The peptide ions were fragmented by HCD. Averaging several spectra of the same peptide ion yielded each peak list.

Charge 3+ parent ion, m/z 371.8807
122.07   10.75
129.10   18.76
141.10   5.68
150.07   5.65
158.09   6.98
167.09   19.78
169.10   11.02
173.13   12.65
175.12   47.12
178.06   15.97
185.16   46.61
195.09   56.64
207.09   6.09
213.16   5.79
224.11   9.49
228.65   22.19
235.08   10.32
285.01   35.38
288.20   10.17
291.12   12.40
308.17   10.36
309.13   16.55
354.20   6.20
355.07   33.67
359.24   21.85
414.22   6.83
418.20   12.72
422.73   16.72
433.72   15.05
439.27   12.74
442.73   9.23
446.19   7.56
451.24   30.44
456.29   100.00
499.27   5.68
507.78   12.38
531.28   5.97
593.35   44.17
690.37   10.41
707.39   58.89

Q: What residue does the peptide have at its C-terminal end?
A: Residue: arginine (R).

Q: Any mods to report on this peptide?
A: No, none.

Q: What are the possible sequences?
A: VLGHNHPAIR, probability 0.99

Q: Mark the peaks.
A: 141.10 (internal-PA-CO), 158.09 (y1-NH3), 167.09 (internal-GH-CO), 169.10 (internal-PA), 175.12 (y1), 185.16 (a2), 195.09 (internal-GH), 213.16 (b2), 228.65 (y4++), 288.20 (y2), 308.17 (internal-LGH), 309.13 (internal-GHN), 354.20 (y6++), 359.24 (y3), 414.22 (y7-NH3++), 422.73 (y7++), 439.27 (y4-NH3), 442.73 (y8-NH3++), 446.19 (internal-GHNH), 451.24 (y8++), 456.29 (y4), 499.27 (y9-NH3++), 507.78 (y9++), 593.35 (y5), 690.37 (y6-NH3), 707.39 (y6)

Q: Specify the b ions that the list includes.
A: b2.

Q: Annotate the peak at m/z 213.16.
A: m/z 213.16 corresponds to b2, i.e. the first 2 residues (VL), charge 1+.

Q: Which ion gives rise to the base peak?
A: m/z 456.29: y4, the last 4 residues (PAIR), charge 1+.

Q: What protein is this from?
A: Glutamate-1-semialdehyde 2,1-aminomutase (hemL, P23893), residues 63 to 72.